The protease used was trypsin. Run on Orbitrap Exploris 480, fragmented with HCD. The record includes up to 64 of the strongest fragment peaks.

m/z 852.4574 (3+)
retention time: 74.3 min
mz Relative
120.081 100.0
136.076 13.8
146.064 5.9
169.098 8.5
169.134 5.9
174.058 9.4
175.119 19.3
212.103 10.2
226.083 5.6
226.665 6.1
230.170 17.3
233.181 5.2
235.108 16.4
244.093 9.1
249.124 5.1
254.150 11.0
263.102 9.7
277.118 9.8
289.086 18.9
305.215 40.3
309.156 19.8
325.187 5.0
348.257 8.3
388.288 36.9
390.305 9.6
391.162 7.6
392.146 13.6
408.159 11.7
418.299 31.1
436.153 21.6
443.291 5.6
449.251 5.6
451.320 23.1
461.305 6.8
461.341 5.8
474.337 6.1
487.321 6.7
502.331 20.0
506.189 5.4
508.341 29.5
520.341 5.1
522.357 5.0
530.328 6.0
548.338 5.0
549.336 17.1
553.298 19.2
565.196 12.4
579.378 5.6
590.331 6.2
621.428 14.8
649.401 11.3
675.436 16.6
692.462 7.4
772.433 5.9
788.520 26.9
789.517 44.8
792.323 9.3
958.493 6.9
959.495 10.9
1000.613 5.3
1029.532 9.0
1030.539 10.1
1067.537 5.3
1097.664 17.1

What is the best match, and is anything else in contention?
(+42.01)-MDFENLFSK(+304.21)PPNPALGK(+304.21)
Conf.: strong, 90%

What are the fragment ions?
F immonium = 120.08, a1 = 146.06, int(PA) = 169.10, b1 = 174.06, int(PN) = 212.10, int(EN-H2O) = 226.08, int(FS) = 235.11, int(EN) = 244.09, int(FE-CO) = 249.12, int(DF) = 263.10, int(FE) = 277.12, b2 = 289.09, intact tag = 305.22, int(PPN) = 309.16, int(FEN) = 391.16, int(DFE) = 392.15, a3 = 408.16, b3 = 436.15, y1 = 451.32, int(SK(+304.21)-H2O) = 502.33, int(DFEN) = 506.19, y2 = 508.34, int(SK(+304.21)) = 520.34, y8(2+) = 549.34, b4 = 565.20, int(PPNPAL) = 590.33, y3 = 621.43, y4-NH3 = 675.44, y4 = 692.46, y5 = 789.52, b6 = 792.32, y7 = 1000.61, y8 = 1097.66